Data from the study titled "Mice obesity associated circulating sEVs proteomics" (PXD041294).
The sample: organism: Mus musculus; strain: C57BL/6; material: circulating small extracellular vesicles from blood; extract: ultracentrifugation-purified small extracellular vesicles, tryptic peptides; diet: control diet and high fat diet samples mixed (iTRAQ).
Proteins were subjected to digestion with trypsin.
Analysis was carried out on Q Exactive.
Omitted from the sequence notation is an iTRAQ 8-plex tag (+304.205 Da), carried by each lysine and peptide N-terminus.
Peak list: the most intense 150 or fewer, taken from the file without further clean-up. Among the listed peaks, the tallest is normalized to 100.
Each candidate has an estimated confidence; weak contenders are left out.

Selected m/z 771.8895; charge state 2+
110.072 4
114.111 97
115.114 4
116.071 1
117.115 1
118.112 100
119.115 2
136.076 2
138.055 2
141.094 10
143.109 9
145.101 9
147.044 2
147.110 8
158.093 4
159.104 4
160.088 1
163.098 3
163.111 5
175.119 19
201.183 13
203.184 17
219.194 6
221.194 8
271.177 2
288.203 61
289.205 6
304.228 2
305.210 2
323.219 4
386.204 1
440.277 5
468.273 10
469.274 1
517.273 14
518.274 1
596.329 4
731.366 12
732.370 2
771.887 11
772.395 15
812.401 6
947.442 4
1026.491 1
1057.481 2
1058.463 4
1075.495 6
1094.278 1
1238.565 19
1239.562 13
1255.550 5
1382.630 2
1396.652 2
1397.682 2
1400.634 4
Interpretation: YQTDVDNDLR (very high, 99%)
Modified residues: only the fixed ones; Chemical formula: C58[13C]7H103N18[15N]O24; Mass error: +1.0 ppm; Explained intensity: 79%; Backbone bonds with an ion: 6 of 9; Neutral mass: 1541.764 Da; Specificity: one end was not made by the enzyme; Residues whose order the peaks leave open: T3-D4, V5-D6, N7-D8
Fragment matches: reporter ion 114.111, reporter ion 115.114, reporter ion 117.115, reporter ion 118.112, reporter ion 119.115, Imm-Y 136.076, y1-NH3 158.093, y1 175.119, y2-NH3 271.177, y2 288.203, y2 isotope 289.205, intact tag 305.210, y3-NH3 386.204, a1 440.277, b1 468.273, b1 isotope 469.274, y4 517.273, y4 isotope 518.274, b2 596.329, y6 731.366, y6 isotope 732.370, precursor^2 771.887, precursor^2 isotope 772.395, b4 812.401, y8 947.442, b6 1026.491, y9-H2O 1057.481, y9-NH3 1058.463, y9 1075.495, b8-NH3 1238.565, b8-NH3 isotope 1239.562, b8 1255.550